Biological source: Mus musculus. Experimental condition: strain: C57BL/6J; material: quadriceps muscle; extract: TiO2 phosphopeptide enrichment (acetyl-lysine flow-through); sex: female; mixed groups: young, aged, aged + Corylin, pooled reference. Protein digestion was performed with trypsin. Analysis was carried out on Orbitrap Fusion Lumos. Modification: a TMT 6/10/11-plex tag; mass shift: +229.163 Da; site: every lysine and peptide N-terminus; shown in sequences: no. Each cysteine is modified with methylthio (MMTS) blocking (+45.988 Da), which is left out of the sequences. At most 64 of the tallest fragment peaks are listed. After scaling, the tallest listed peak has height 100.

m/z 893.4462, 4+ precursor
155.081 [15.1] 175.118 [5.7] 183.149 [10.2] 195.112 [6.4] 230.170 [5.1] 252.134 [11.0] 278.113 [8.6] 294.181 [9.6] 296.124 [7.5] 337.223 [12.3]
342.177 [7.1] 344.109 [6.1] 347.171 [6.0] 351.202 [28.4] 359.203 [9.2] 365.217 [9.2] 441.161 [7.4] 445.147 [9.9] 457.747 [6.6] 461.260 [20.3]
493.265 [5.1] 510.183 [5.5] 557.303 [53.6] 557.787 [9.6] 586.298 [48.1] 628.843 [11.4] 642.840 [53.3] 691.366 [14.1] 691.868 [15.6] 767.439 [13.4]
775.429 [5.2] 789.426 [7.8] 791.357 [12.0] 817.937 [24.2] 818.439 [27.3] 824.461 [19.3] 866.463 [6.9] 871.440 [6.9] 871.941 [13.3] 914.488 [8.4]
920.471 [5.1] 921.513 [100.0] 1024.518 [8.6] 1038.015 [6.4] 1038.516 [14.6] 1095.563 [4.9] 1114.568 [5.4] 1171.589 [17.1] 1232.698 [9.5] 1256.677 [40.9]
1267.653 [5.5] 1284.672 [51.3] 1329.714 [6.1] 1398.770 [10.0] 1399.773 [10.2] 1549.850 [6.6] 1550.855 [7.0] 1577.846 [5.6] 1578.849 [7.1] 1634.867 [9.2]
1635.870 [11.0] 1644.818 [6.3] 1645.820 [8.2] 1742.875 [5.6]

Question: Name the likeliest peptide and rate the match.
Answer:
- RGSGTPEAEGLPPVGPPPCPS[Phospho]PTLPGPLPTPSR	0.95

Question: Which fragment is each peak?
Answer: y9 (921.513); y5 (557.303); b11++ (642.840); b11 (1284.672); b10++ (586.298); a11 (1256.677); int. PPVG (351.202); b15++ 13C (818.439); b15++ (817.937); y9++ (461.260); y8 (824.461); b10 (1171.589); b12++ 13C (691.868); int. GP (155.081); b19++ 13C (1038.516); b12++ (691.366); y7 (767.439); y17-H3PO4++ 13C (871.941); int. GPP (252.134); b15 13C (1635.870); y14-H3PO4 13C (1399.773); y14-H3PO4 (1398.770); int. PPV (294.181); b9++ (557.787); y12 (1232.698); b15 (1634.867); int. GLPP (365.217); y3 (359.203); b7 (914.488); y16-H3PO4 13C (1645.820); b14++ (789.426); int. PPPC (441.161); b14 13C (1578.849); y3-NH3 (342.177); a14 13C (1550.855); y17-H3PO4++ (871.440); b16++ (866.463); a14 (1549.850); b7++ (457.747); b19++ (1038.015); int. PP (195.112); y16-H3PO4 (1644.818); int. PPC (344.109); y1 (175.118); b14 (1577.846); b11-NH3 (1267.653); b9 (1114.568); whole tag (230.170); b8++ (493.265)